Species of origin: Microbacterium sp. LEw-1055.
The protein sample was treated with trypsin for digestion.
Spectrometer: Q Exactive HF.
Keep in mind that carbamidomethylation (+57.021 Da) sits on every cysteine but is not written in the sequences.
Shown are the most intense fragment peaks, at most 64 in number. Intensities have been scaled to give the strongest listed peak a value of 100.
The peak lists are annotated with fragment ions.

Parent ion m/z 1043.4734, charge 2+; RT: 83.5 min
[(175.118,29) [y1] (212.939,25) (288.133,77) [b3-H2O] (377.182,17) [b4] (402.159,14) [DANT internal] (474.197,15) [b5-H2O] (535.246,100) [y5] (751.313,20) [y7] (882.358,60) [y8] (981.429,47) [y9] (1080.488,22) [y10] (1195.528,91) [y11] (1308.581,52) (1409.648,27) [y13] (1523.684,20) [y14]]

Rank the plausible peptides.
GTFADANTIDVVMTDGSSER
ID confidence: 99%

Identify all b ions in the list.
b4.

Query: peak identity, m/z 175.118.
What appears at m/z 175.118 is y1, namely the last residue (R), charge 1+.

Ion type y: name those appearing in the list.
y1, y5, y7, y8, y9, y10, y11, y13 and y14.